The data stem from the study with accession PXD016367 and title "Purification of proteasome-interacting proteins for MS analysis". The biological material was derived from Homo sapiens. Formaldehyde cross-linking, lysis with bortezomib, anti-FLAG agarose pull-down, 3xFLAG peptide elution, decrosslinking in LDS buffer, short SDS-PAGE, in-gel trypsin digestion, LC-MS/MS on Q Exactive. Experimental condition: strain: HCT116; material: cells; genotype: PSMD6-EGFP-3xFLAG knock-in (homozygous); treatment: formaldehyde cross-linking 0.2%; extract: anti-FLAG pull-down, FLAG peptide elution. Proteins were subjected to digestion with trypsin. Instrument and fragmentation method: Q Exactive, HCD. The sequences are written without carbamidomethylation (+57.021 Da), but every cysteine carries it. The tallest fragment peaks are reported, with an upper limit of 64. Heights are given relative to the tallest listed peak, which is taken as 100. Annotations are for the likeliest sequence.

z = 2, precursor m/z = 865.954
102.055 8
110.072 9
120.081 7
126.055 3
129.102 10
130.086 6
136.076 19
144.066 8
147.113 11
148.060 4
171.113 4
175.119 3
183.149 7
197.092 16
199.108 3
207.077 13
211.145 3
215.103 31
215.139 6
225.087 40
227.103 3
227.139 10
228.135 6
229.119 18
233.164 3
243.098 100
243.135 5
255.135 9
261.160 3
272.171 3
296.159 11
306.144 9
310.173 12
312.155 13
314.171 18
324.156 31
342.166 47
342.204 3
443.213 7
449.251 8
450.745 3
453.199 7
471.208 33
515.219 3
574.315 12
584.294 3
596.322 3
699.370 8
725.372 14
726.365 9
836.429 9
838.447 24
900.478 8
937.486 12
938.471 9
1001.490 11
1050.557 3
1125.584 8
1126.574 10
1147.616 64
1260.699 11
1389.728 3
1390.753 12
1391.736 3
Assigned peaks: 243.098 [b2], 1147.616 [y9], 342.166 [b3], 225.087 [b2-H2O], 471.208 [b4], 215.103 [a2], 324.156 [b3-H2O], 136.076 [imm. Y], 314.171 [a3], 229.119 [internal VE], 574.315 [y9^2], 937.486 [y7], 310.173 [y2], 147.113 [y1], 1260.699 [y10], 129.102 [y1-H2O], 836.429 [y6], 110.072 [imm. H], 699.370 [y5], 144.066 [a1], 449.251 [internal PLTH], 102.055 [imm. E], 453.199 [b4-H2O], 120.081 [imm. F], 183.149 [internal LP-CO], 443.213 [a4], 130.086 [y1-NH3], 215.139 [internal LT], 243.135 [internal EL], 171.113 [internal AV], 342.204 [internal VEL], 211.145 [internal LP], 584.294 [b5], 1389.728 [y11], 596.322 [internal PLTHF], 1050.557 [y8]
Possible sequences:
1) [Acetyl]-EAVELPLTHFELYK	likely
Neutral mass: 1729.893 Da